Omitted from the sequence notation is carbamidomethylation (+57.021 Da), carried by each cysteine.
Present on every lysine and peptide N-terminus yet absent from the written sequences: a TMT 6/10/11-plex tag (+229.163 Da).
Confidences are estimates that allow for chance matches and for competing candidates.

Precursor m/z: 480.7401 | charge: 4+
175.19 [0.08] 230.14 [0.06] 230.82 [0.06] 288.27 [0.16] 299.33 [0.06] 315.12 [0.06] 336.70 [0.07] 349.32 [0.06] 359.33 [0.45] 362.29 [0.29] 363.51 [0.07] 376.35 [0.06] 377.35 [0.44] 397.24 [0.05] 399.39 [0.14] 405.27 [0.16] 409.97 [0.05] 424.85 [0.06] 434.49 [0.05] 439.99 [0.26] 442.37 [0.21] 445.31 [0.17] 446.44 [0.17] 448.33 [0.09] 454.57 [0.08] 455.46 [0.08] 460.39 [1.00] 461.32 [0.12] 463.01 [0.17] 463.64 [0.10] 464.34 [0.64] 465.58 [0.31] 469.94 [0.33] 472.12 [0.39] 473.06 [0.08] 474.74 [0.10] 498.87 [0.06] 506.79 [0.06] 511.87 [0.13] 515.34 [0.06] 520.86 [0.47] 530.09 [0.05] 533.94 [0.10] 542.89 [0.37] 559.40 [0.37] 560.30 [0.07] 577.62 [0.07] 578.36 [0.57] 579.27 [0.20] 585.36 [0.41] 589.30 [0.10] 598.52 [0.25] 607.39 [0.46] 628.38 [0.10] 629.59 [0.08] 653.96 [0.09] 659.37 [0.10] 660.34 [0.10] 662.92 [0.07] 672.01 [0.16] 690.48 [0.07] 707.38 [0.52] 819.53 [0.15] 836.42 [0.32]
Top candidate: none found
Precursor neutral mass: 1918.931 Da

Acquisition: The sample analysed here came from Mus musculus. Cross-sectional aging study of hearts from genetically diverse Diversity Outbred mice at 6, 12 and 18 months of age, combining transcriptome and TMT proteome data to find age-related changes and genetic loci modulating them. Ten mice of mixed age and sex were labelled per TMT 10-plex batch, and each batch was fractionated. Experimental condition: strain: Diversity Outbred; material: heart; mixed in run: 10 mice of ages 6, 12 and 18 months, both sexes. The enzyme used for digestion was trypsin. Acquisition details: instrument Orbitrap Fusion, fragmentation CID. Fragments were measured at unit resolution, so match them within 0.5 m/z.